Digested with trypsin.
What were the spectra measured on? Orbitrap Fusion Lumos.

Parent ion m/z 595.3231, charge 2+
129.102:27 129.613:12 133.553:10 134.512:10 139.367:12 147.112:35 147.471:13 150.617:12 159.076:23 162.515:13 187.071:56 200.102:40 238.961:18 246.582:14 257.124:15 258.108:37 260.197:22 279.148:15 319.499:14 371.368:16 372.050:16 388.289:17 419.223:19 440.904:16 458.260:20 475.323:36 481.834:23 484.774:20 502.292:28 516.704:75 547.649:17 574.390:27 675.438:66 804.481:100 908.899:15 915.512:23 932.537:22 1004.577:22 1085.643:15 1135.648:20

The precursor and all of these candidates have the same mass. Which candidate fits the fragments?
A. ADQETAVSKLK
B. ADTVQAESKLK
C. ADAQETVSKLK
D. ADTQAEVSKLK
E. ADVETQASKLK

Candidate C, ADAQETVSKLK.

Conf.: confident
Explained peaks: 129.102: y1-H2O | 147.112: y1 | 159.076: a2 | 187.071: b2 | 200.102: int AQ | 258.108: b3 | 260.197: y2 | 388.289: y3 | 458.260: y8-NH3++ | 475.323: y4 | 502.292: y9++ | 574.390: y5 | 675.438: y6 | 804.481: y7 | 915.512: y8-NH3 | 932.537: y8